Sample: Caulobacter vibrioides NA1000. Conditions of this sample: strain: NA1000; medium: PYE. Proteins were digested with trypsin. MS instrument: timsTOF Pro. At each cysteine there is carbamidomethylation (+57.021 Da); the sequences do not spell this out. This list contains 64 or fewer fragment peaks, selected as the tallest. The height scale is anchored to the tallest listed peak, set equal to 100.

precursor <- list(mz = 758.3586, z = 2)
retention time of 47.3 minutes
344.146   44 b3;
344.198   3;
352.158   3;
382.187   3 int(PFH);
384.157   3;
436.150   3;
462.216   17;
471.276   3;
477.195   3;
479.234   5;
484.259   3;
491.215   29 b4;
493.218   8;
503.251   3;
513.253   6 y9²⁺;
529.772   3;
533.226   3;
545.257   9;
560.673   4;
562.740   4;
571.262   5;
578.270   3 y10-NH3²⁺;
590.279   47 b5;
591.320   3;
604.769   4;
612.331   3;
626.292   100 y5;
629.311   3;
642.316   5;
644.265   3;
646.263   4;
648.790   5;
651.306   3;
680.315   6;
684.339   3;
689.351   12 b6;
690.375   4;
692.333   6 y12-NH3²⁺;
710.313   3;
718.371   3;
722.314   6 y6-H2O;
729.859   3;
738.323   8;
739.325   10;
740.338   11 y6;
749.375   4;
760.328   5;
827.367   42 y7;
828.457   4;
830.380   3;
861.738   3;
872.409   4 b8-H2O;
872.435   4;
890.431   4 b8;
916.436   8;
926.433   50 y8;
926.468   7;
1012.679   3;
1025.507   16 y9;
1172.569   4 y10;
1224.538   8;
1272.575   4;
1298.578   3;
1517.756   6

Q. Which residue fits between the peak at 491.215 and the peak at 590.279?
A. Observed 99.064, residue mass 99.068, matched to valine (V).

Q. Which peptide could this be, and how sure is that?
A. DLDFVVSNPPFHE
Confidence in the match: 99%